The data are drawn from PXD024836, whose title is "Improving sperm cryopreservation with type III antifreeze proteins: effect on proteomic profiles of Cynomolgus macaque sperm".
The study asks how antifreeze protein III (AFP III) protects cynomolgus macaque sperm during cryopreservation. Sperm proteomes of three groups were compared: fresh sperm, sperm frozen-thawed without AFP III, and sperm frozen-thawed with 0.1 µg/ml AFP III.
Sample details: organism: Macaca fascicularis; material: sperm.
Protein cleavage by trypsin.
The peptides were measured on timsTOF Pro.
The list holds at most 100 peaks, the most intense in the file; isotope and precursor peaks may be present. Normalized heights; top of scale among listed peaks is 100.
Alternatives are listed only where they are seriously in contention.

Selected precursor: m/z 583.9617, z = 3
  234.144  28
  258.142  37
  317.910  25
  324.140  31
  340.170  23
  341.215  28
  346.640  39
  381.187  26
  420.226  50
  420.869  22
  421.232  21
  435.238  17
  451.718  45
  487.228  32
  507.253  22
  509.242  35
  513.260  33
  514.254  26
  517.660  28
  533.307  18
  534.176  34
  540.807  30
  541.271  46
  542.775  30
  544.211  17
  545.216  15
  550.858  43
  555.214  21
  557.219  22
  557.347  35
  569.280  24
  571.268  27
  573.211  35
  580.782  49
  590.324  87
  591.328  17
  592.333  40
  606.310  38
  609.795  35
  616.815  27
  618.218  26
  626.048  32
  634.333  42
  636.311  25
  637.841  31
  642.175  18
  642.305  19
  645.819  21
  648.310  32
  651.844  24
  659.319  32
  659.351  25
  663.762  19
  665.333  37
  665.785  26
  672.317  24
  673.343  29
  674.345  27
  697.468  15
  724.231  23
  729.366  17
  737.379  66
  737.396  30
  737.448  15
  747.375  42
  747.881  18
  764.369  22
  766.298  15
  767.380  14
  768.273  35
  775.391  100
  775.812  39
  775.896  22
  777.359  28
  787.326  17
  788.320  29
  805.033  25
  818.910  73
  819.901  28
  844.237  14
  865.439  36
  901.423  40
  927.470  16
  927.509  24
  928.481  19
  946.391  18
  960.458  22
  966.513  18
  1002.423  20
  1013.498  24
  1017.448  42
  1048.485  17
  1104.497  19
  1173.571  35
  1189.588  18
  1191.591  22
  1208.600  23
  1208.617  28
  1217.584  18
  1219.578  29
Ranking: {"LSGFHDKDLFGIWSK": 0.99}
PTMs: none
Chemical formula: C83H120N20O22
Error: -14.5 ppm
Matched intensity: 25%
Backbone bonds with an ion: 10 of 14
Observed mass: 1748.863 Da
Peak identities:
234.144: y2
258.142: b3
381.187: internal HDK
420.226: y3
421.232: y3+i
507.253: b9^2
533.307: y4
580.782: b10^2
590.324: y5
591.328: y5+i
673.343: y11^2
737.396: y6
767.380: b7-18
775.391: y13^2
775.896: y13^2+i
818.910: y14^2
1013.498: b9
1189.588: a11
1191.591: y10-17
1208.617: y10
1217.584: b11